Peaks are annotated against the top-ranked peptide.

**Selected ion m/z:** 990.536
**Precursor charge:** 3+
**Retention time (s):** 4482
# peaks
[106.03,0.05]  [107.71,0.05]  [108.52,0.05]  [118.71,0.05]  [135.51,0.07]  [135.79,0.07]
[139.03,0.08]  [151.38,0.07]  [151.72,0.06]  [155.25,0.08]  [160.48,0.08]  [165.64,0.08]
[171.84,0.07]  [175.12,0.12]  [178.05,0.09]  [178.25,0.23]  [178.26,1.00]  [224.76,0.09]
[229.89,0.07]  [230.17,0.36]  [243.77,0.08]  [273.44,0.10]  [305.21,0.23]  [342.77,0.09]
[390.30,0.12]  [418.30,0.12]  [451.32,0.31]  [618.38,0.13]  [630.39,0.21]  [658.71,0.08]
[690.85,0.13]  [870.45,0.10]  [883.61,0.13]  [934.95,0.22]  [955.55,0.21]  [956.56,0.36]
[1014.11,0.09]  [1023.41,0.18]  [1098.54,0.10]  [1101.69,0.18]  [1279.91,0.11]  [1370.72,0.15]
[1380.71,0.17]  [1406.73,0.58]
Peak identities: 451.32 (y1), 883.61 (y2), 1101.69 (y4), 418.30 (b1), 618.38 (b3), 1380.71 (b9), 690.85 (b9(2+)), 870.45 (b12(2+)), 934.95 (b13(2+)), 390.30 (a1), 305.21 (cleaved tag)
Rank 1: [+304.2071]-LAEQAERYDEMVESMK[+304.2071]K[+304.2071]
Est. probability: 90%
PTMs: a TMTpro tag on the N-terminus, a TMTpro tag on K16 and a TMTpro tag on K17
Formula: C110[13C]21H216N26[15N]6O40S2
Matched intensity: 27%
Organism: Mus musculus
Residues the ladder does not order: A2-E3, Q4-D9, E10-V12, S14-M15

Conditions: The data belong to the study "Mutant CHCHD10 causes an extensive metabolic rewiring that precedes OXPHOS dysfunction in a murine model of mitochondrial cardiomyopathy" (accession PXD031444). Sample origin: Mus musculus. Sample conditions: material: heart. The digesting enzyme was trypsin. For these measurements the instrument was Orbitrap Fusion Lumos and fragmentation was done by HCD.